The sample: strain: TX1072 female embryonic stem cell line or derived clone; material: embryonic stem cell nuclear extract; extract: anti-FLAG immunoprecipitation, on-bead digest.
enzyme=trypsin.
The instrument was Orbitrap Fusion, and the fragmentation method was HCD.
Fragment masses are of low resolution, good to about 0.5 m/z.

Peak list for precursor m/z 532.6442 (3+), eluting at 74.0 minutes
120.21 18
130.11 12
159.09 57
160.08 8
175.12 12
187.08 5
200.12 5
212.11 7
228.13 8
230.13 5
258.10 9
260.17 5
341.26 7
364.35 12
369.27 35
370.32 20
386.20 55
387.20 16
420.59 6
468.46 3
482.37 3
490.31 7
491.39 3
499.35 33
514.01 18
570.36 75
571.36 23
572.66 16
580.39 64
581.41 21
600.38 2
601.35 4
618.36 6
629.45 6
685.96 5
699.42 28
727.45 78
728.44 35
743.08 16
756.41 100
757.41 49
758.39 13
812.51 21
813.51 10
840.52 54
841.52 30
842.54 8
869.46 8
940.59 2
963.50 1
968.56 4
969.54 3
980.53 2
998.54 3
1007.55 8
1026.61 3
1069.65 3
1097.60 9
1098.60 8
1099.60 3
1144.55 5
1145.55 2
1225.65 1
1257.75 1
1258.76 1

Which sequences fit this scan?
RLVPNFLWAIPNR 99%

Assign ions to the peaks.
imm. F: 120.21
imm. W: 159.09
y_1: 175.12
a_3: 341.26
b_6++: 364.35
b_3: 369.27
y_3: 386.20
y_3 iso1: 387.20
y_4-NH3: 482.37
y_4: 499.35
b_8++: 514.01
y_5: 570.36
y_5 iso1: 571.36
b_5: 580.39
b_5 iso1: 581.41
a_6: 699.42
b_6: 727.45
b_6 iso1: 728.44
y_6: 756.41
y_6 iso1: 757.41
a_7: 812.51
b_7: 840.52
b_7 iso1: 841.52
y_7: 869.46
b_8: 1026.61
b_9: 1097.60